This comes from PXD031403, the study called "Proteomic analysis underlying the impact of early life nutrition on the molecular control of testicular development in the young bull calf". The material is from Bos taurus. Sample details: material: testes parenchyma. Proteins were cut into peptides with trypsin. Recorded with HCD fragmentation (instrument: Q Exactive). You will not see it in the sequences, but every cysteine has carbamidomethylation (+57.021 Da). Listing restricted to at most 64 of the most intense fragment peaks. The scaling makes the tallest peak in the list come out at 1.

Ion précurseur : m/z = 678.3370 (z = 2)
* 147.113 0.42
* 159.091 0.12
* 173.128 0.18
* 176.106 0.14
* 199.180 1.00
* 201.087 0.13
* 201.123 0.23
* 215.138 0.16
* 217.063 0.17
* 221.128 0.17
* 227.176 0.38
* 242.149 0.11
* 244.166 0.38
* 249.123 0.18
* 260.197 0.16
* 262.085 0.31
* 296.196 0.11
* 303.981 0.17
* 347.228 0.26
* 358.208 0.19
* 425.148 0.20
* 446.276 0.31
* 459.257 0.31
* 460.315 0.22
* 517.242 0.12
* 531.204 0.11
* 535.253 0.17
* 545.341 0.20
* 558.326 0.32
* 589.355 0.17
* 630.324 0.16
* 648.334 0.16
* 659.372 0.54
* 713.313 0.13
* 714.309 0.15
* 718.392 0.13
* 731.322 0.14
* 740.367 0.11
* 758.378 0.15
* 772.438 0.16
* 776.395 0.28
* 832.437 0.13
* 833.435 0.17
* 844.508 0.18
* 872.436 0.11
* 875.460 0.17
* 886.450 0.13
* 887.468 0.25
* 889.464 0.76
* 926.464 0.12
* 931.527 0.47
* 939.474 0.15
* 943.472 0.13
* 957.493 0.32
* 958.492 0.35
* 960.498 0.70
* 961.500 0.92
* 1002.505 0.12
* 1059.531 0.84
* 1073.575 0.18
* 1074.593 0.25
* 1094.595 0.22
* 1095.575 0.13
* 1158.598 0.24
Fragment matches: 147.113: y1, 159.091: immonium W, 260.197: y2, 262.085: b2, 425.148: b3, 446.276: y3, 545.341: y4, 931.527: y8, 1094.595: y9
Match: M(ox)NYSDAIVWLK
Posterior probability: 99%
Close rivals: none
Monoisotopic mass: 1354.6591 Da
Intensity explained: 15%
Bond coverage: 6 of 10
Measured neutral mass: 1354.659 Da
Probable co-eluting peptide: LISLTDENALAGNEELTVK, 3+, precursor 677.36. Ions: 227.176: b2, 347.228: y3, 460.315: y4, 589.355: y5, 832.437: y7, 886.450: b8, 889.464: y8, 957.493: b9, 960.498: y9